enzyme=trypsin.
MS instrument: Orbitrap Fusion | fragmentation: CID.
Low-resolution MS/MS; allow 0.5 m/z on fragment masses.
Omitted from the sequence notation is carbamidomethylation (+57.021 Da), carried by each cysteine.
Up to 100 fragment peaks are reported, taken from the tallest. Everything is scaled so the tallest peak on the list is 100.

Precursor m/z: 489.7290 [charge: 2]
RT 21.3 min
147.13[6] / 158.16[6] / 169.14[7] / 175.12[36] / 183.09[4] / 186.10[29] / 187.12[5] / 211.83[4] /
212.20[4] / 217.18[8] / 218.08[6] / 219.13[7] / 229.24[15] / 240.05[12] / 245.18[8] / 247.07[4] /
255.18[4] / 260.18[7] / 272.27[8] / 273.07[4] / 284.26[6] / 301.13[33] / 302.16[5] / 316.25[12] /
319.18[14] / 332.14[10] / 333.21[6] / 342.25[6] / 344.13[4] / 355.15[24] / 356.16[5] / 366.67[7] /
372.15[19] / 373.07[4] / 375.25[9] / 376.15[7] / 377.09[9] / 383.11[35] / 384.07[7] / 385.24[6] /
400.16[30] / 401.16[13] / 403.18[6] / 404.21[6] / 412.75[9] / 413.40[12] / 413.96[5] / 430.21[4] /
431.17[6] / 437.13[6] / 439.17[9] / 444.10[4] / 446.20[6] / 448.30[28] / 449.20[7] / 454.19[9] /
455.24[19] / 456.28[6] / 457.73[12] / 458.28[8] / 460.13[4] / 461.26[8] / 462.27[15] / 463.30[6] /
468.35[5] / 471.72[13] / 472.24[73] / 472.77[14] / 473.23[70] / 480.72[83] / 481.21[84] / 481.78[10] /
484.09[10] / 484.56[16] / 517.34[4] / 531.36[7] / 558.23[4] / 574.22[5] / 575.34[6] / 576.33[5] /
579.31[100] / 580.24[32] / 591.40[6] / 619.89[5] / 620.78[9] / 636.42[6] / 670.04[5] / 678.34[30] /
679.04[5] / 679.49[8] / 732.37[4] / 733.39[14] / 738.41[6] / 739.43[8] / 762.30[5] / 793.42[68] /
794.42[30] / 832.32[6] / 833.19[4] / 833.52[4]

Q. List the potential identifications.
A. ANDVMETAK
Confidence in the match: confident

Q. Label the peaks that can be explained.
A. 147.13 = y1+ | 158.16 = a2+ | 169.14 = b2-NH3+ | 186.10 = b2+ | 301.13 = b3+ | 319.18 = y3+ | 400.16 = b4+ | 430.21 = y4-H2O+ | 448.30 = y4+ | 449.20 = y4+ isotope | 454.19 = y8++ | 481.21 = parent-H2O++ | 579.31 = y5+ | 580.24 = y5+ isotope | 678.34 = y6+ | 793.42 = y7+ | 794.42 = y7+ isotope | 832.32 = b8+ | 833.19 = b8+ isotope

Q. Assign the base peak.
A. Ion: y5+. m/z: 579.31. Corresponds to the last 5 residues (METAK), charge 1+.

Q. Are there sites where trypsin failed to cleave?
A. Missed sites: 0.

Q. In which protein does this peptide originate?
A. J domain-containing protein (AB1Y20_012132, A0AB34IPQ1), residues 15 to 23.